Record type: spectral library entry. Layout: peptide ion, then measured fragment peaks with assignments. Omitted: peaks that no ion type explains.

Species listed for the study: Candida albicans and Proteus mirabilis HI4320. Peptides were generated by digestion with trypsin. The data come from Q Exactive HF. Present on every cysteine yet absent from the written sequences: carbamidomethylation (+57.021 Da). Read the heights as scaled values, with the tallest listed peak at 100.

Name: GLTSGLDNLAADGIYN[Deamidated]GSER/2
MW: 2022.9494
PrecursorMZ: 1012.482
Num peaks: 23
136.0755 11 immonium Y
143.1181 25 a2
158.0924 10 y1-NH3
171.1121 18 b2
175.1190 31 y1
254.1490 14 b3-H2O
258.1450 8 int(SGL)
272.1612 7 b3
341.1809 9 b4-H2O
343.1624 7 int(LDN)
373.1761 10 y3-H2O
398.2033 9 b5-H2O
416.2148 7 b5
448.2138 100 y4
511.2893 10 b6-H2O
563.2405 15 y5
726.3085 29 y6
896.4100 76 y8
1082.4684 31 y10
1153.5112 55 y11
1266.5813 13 y12
1380.6276 11 y13
1495.6510 9 y14
Est. probability: 99%

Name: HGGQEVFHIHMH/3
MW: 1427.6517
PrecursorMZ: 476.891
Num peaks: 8
120.0811 85 immonium F
156.0769 100 y1
195.0889 25 b2
287.1161 27 y2
380.1675 18 b4
424.1777 17 y3
509.2111 23 b5
608.2791 15 b6
Est. probability: 99%